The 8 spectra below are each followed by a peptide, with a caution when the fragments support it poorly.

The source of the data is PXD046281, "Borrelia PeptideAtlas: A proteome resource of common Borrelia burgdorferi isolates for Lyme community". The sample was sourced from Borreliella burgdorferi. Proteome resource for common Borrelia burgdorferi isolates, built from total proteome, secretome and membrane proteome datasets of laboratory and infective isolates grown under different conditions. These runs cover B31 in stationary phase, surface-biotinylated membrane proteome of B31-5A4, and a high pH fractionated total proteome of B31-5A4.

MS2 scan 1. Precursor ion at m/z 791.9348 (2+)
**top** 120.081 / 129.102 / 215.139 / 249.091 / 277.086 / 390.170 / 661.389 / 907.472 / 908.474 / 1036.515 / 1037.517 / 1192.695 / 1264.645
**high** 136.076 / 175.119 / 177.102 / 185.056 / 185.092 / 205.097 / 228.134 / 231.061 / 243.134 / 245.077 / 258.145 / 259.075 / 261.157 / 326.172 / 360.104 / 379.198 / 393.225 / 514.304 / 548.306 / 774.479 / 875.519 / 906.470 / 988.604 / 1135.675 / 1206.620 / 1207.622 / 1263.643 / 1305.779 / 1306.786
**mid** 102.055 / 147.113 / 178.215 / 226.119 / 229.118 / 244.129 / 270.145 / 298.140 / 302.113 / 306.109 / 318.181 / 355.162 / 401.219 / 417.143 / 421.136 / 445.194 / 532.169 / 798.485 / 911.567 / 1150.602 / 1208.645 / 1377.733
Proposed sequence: M[Oxidation]EIGFLTILSSLNK isolated at M+1, probability 0.99
Bonds covered: 10 of 13
What each peak is:
b2: 277.086
b3: 390.170
immonium F: 120.081
a2: 249.091
y1-H2O: 129.102
y11: 1192.695
y6: 661.389
y8: 875.519
y5: 548.306
y9: 988.604
b2-H2O: 259.075
y2: 261.157
y12 isotope: 1306.786
y12: 1305.779
b3-CH4SO: 326.172
y10: 1135.675
y7: 774.479
y1: 147.113
immonium E: 102.055
internal IGF: 318.181
y2-NH3: 244.129

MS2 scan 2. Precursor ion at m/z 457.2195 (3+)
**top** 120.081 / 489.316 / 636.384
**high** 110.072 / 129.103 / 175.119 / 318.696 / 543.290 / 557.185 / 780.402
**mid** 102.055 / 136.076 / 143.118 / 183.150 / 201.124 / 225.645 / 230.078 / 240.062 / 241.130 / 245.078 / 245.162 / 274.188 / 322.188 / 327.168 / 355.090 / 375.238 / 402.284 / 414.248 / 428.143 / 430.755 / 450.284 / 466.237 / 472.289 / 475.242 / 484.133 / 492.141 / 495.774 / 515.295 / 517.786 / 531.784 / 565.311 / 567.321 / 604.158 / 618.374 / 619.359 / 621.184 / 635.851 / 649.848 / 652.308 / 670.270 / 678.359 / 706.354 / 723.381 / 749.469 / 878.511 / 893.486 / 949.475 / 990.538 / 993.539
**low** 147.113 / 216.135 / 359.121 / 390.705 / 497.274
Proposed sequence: M[Oxidation]DNDEIFSKVR, probability 0.99
Bonds covered: 8 of 10
What each peak is:
y5: 636.384
y4: 489.316
immonium F: 120.081
b5-CH4SO: 557.185
y5++: 318.696
y1: 175.119
y6: 749.469
y3: 402.284
y2: 274.188
b6-CH4SO: 670.270
y7: 878.511
immonium E: 102.055
b4: 492.141
b4-CH4SO: 428.143
y4++: 245.162
internal DE: 245.078
internal DN: 230.078
b5: 621.184
y8: 993.539
y5-NH3: 619.359
y4-NH3: 472.289
b5-NH3: 604.158
y7-H2O++: 430.755
y6++: 375.238
y5-H2O: 618.374
internal SK: 216.135
y8++: 497.274
internal NDE: 359.121

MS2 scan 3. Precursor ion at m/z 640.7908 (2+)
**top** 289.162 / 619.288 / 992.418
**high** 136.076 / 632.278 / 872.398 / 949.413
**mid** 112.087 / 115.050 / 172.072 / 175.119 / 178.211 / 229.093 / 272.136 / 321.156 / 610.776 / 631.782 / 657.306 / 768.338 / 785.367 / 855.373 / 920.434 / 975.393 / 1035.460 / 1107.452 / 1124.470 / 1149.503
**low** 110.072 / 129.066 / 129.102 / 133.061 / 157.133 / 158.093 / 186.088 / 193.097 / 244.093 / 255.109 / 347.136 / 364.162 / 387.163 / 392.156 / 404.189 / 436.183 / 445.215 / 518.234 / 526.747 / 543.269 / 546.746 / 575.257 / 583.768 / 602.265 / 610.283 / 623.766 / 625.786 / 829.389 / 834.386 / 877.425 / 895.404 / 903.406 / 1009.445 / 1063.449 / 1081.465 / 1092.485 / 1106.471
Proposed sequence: unassigned

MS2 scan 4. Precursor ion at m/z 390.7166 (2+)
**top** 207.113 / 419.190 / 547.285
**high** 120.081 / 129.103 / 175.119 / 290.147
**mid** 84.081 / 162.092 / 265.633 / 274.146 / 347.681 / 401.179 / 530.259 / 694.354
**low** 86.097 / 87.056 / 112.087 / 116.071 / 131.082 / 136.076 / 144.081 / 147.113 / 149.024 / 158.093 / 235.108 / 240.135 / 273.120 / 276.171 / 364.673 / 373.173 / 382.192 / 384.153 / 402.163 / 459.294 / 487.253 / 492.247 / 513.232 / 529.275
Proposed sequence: not identified

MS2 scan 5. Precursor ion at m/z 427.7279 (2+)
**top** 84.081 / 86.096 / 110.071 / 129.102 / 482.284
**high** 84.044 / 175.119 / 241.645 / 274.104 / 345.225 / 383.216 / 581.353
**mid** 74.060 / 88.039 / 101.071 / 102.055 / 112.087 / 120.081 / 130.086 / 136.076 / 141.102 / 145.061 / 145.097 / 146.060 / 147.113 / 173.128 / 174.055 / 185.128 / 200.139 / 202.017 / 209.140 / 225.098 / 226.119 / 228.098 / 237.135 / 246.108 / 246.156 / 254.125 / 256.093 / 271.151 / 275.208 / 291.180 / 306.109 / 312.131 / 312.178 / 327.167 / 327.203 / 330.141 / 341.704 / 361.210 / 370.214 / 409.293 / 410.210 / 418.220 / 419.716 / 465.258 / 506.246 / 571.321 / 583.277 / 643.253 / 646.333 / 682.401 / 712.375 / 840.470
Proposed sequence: N[Deamidated]GTVHVAR, probability 0.99
Bonds covered: 7 of 7
What each peak is:
y4: 482.284
immonium H: 110.071
y4++: 241.645
y1: 175.119
y3: 345.225
y5: 581.353
b3: 274.104
b3-H2O: 256.093
y7++: 370.214
immonium T: 74.060
y2: 246.156
y5++: 291.180
a1: 88.039
y6: 682.401
immonium R-NH3: 112.087
y6++: 341.704
y7-H2O++: 361.210
y4-NH3: 465.258
a2: 145.061
a3: 246.108

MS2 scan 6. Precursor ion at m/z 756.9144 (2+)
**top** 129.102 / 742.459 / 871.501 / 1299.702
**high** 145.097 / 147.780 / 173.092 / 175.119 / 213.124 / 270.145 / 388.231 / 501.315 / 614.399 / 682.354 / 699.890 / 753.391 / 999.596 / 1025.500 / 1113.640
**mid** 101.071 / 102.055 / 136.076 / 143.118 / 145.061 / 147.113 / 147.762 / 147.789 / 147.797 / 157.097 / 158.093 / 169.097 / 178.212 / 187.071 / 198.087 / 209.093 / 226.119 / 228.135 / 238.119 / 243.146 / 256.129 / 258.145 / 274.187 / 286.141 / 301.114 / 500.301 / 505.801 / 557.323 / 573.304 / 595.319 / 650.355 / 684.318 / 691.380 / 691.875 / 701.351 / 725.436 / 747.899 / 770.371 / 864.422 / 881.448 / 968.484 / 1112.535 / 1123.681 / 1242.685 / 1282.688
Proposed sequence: [Acetyl]-AVGENKEQILNVR isolated at M+1, probability 0.99
Bonds covered: 12 of 12
What each peak is:
y7: 871.501
y6: 742.459
internal VG-CO: 129.102
y11: 1299.702
y9: 1113.640
y4: 501.315
y1: 175.119
b3: 270.145
b2: 213.124
y8: 999.596
y5: 614.399
y3: 388.231
y12++: 699.890
y11++: 650.355
internal GE: 187.071
internal KE: 258.145
internal VGE: 286.141
y10: 1242.685
parent-NH3++: 747.899
y8++: 500.301
y11-NH3: 1282.688
internal NK: 243.146
immonium Q: 101.071
y6-NH3: 725.436
y2: 274.187
b7: 770.371
y9++: 557.323
y12-NH3++ isotope: 691.875
y12-NH3++: 691.380
y1-NH3: 158.093
internal GEN: 301.114
internal LN: 228.135
internal VG: 157.097
immonium E: 102.055

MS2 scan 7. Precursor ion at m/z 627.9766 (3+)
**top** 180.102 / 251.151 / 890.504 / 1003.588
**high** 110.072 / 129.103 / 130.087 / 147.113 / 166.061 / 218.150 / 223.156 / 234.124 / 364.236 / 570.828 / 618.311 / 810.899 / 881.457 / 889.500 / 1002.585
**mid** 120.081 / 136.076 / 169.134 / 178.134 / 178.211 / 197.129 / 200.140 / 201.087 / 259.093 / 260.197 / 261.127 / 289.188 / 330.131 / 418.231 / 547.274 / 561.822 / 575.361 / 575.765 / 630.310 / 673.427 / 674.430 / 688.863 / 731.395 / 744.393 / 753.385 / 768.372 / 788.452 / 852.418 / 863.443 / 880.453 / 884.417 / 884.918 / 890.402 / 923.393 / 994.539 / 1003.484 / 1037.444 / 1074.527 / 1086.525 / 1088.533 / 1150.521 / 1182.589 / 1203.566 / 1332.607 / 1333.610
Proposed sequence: LM[Oxidation]DEFRDLNIAEEAAK isolated at M+1, probability 0.99
Bonds covered: 12 of 15
What each peak is:
y1-H2O: 129.103
y1: 147.113
y6: 618.311
y14++: 810.899
y2: 218.150
y1-NH3: 130.087
immonium F: 120.081
y15++ isotope: 884.918
y3: 289.188
b2-CH4SO: 197.129
b9: 1150.521
y15-CH4SO++: 852.418
y4: 418.231
internal AEE: 330.131
y15++: 884.417
y13++: 753.385
b9-CH4SO: 1086.525
y5: 547.274
y7: 731.395
y12++: 688.863
y2-H2O: 200.140
b2: 261.127
b7: 923.393
b9++: 575.765

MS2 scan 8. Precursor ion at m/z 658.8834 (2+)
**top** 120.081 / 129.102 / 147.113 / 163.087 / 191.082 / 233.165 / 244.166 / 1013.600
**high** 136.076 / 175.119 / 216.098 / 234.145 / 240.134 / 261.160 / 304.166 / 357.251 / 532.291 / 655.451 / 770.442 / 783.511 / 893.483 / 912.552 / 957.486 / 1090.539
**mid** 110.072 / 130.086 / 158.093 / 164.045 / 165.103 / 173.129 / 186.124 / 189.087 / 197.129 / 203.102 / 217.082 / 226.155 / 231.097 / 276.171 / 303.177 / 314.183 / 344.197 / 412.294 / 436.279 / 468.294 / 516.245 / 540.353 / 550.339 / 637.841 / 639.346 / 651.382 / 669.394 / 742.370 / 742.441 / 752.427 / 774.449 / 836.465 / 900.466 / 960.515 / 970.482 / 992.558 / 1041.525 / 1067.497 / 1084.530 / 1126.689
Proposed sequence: [Acetyl]-FITEQGKILPK isolated at M+1, probability 0.90
Bonds covered: 8 of 10
What each peak is:
y2: 244.166
y9: 1013.600
immonium F: 120.081
y1-H2O: 129.102
y1: 147.113
y3: 357.251
y7: 783.511
y6: 655.451
y8: 912.552
y1-NH3: 130.086
y2-H2O: 226.155
internal GKIL: 412.294
y10: 1126.689
internal QGK: 314.183